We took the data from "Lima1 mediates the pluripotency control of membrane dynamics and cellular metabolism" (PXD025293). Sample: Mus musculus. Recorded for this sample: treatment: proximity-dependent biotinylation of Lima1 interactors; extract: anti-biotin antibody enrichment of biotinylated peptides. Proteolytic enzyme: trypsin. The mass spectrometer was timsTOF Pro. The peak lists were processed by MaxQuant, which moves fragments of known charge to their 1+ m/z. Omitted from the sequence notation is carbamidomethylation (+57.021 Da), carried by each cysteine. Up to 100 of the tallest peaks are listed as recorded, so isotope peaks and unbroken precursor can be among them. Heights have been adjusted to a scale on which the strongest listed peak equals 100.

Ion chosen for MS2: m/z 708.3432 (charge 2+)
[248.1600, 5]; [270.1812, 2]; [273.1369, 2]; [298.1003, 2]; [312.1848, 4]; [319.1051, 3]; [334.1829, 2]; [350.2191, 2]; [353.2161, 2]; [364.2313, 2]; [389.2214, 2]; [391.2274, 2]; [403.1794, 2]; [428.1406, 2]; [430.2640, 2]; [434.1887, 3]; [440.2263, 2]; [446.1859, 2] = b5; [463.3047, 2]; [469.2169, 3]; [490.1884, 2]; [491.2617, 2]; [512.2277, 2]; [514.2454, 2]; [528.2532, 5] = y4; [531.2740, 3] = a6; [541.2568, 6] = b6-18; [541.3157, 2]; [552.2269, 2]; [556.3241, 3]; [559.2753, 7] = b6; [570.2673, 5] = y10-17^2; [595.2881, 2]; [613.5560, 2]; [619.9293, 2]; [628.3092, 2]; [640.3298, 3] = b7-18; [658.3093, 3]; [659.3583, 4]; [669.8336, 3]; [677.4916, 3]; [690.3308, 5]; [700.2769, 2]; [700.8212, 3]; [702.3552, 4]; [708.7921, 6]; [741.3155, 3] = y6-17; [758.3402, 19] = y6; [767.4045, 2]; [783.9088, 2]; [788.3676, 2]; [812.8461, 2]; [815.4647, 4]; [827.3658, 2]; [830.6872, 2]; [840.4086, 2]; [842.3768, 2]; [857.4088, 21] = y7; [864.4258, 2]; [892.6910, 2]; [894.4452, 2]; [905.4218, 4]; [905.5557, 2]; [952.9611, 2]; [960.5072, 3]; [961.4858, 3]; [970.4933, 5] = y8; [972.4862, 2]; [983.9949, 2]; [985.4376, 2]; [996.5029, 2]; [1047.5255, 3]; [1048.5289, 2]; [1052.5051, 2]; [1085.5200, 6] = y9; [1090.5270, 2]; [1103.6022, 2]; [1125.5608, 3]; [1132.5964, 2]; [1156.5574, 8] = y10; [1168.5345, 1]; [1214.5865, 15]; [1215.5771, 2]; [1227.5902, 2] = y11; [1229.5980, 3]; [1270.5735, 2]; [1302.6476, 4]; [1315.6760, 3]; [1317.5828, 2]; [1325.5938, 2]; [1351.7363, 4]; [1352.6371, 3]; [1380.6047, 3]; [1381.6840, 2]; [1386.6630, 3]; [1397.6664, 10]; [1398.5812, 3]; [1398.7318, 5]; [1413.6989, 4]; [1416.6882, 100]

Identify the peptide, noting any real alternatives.
TSAADLVTETDHR (almost certain)